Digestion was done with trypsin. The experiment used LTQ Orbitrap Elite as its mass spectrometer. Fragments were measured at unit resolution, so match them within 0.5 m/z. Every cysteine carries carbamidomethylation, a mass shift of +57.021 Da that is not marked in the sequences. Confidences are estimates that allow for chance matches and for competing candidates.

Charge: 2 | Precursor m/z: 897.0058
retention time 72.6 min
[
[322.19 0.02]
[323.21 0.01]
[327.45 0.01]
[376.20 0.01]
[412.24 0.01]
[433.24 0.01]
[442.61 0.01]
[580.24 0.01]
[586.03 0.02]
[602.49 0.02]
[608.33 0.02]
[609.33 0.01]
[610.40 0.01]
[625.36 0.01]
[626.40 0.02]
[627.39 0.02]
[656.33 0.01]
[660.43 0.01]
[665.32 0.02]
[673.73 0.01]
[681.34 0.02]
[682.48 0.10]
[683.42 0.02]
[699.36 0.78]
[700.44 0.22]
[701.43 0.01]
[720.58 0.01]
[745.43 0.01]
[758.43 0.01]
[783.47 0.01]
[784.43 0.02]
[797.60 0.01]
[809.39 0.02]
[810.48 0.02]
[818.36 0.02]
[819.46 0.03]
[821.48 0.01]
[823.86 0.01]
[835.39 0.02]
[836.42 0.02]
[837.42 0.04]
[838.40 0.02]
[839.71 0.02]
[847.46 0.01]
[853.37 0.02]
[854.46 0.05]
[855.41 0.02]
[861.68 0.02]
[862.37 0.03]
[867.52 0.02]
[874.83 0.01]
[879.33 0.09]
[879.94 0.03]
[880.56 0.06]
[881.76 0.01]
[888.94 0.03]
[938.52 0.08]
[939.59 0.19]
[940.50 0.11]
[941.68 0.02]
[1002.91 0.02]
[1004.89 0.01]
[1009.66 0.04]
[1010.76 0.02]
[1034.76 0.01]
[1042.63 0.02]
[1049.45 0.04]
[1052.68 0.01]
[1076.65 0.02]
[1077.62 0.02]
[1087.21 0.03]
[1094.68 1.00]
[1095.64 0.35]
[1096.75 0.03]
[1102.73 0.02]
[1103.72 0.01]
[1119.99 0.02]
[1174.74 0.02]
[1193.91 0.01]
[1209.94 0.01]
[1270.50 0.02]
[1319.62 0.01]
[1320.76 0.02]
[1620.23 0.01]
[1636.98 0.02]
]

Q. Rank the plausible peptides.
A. RVAVSADPNVPNVVVTR - near certain, 99%

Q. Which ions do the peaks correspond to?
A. [(681.34, "b7-H2O"), (682.48, "b7-NH3"), (683.42, "b7-NH3 isotope"), (699.36, "b7"), (700.44, "b7 isotope"), (1009.66, "b10"), (1010.76, "b10 isotope"), (1094.68, "y10"), (1095.64, "y10 isotope")]

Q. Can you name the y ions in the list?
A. y10.

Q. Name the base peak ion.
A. m/z: 1094.68 | Ion: y10 | Description: the last 10 residues (PNVPNVVVTR), charge 1+

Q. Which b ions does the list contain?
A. b7 and b10.

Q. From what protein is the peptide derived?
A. Rho GDP-dissociation inhibitor 1 (ARHGDIA, A0A8I3RWM1), residues 58 to 74; number of other genes with the same peptide: 1.